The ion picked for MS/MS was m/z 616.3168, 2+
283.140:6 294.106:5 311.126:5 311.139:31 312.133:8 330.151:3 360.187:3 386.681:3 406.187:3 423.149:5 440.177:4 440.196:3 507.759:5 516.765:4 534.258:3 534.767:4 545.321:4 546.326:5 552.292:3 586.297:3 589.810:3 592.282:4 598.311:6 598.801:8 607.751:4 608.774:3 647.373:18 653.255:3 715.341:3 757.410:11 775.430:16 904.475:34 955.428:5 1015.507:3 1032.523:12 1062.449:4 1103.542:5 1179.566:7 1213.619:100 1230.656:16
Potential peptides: {"QAQEQTNATLK": "99%"}
Modifications: none
Calculated mass: 1230.6204 Da
Precursor mass error: -1.1 ppm
Share of listed intensity explained: 39%
Bonds covered: 6 of 10
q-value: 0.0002
Precursor neutral mass: 1230.619 Da
Interpreted peaks: b3-NH3 (311.139); b4-NH3 (440.177); y9-H2O^2 (507.759); y9^2 (516.765); y5 (546.326); y10^2 (552.292); y6 (647.373); y7-H2O (757.410); y7 (775.430); y8 (904.475); y9-NH3 (1015.507); y9 (1032.523)

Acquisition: Sample source (organism): Brucella abortus. Experimental condition: material: cell lysate; extract: Strep-tag affinity pull-down of MpcA (MagStrep XT beads). Proteins were subjected to digestion with trypsin. The data come from timsTOF Pro.